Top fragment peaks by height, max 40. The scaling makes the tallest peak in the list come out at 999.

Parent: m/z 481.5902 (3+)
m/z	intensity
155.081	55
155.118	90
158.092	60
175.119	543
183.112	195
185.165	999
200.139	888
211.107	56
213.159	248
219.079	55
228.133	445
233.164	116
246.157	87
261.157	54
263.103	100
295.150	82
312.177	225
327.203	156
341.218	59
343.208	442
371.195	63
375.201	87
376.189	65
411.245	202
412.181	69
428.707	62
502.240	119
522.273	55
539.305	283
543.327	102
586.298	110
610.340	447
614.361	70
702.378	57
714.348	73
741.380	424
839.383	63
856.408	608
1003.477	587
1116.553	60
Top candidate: VINLFDMAQVHR
ID confidence: 99%
Alternatives: n/a
Mass error: -0.9 ppm
Intensity explained: 84%
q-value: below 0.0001
Peak labels:
175.12: y1
312.18: y2
411.25: y3
539.31: y4
610.34: y5
741.38: y6
371.20: y6++
856.41: y7
428.71: y7++
1003.48: y8
502.24: y8++
1116.55: y9
213.16: b2
327.20: b3
702.38: b6
158.09: y1-NH3
295.15: y2-NH3
522.27: y4-NH3
839.38: y7-NH3
185.17: a2
200.14: internal IN-CO
228.13: internal IN
233.16: internal LF-CO
261.16: internal LF
263.10: internal FD
341.22: internal INL
375.20: internal NLF
376.19: internal LFD

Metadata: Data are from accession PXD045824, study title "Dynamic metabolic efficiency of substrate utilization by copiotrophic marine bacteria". The study covers Alteromonas macleodii and Ruegeria pomeroyi DSS-3. Sample conditions: strain: DSS-3; material: cells; medium: acetate. The sample was digested using trypsin. The measurements were made on Orbitrap Fusion.